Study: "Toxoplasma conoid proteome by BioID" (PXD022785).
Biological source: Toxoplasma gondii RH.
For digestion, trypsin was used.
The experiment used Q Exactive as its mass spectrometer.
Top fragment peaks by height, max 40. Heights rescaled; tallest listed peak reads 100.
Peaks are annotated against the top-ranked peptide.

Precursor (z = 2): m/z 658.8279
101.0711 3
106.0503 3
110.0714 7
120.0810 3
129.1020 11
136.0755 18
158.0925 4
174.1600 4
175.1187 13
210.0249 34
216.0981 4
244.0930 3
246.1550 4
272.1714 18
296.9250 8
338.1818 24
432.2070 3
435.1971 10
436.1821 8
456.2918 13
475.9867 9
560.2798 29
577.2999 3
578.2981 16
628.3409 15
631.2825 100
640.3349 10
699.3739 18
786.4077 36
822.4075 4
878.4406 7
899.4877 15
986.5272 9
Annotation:
| m/z | ion |
|---|---|
| 175.12 | y1 +R |
| 272.17 | y2 +P |
| 456.29 | y4 +AI |
| 628.34 | y6 +GD |
| 699.37 | y7 +A |
| 786.41 | y8 +S |
| 899.49 | y9 +L |
| 986.53 | y10 +S |
| 244.09 | b3 +GDA |
| 158.09 | y1-NH3 |
| 216.10 | a3 |
Plausible peptides:
* GDASSLSAGDAIPR, 0.99
Modified residues: none
Molecular formula: C53H89N17O22
Precursor mass error: +3.4 ppm
Matched intensity: 32%
Bonds covered: 9 of 13
Precursor neutral mass: 1315.641 Da
Order not shown by the fragments: G1-A3, G9-D10, A11-I12